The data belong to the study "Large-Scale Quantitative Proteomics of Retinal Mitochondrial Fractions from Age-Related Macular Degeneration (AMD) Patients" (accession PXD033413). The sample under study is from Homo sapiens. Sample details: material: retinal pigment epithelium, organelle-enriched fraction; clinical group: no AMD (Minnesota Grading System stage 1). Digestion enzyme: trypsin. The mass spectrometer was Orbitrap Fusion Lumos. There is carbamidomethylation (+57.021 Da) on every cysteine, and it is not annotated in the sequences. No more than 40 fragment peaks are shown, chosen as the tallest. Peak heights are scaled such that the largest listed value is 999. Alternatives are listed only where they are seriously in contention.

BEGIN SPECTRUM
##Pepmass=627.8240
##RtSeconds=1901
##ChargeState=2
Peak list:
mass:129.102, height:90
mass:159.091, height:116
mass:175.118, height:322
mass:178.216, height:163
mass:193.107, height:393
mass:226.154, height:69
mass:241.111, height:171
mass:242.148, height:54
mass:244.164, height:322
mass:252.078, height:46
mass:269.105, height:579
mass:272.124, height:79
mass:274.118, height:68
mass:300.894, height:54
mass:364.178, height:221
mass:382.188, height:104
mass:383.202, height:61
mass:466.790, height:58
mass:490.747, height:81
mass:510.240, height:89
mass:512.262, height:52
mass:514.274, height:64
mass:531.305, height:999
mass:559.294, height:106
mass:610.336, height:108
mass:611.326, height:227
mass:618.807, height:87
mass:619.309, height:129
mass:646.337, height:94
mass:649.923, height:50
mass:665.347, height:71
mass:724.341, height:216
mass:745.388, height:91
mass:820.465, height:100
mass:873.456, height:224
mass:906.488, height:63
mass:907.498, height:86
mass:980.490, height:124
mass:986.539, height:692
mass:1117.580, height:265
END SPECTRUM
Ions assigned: 175.118 y1, 531.305 y4, 873.456 y7, 986.539 y8, 1117.580 y9, 559.294 y9++, 269.105 b2, 382.188 b3, 724.341 b6, 514.274 y4-NH3, 364.178 b3-H2O, 241.111 a2, 619.309 parent-NH3++, 242.148 int LQ
Candidate peptides:
1. HMLQVDPMKR | 0.99
Elemental formula: C53H91N17O14S2
Theoretical neutral mass: 1253.6373 Da
Precursor error: -3.1 ppm
Backbone bonds with an ion: 5 of 9
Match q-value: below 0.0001
From protein: 5'-AMP-activated protein kinase catalytic subunit alpha-1 (PRKAA1, Q13131)
Protein's organism: Homo sapiens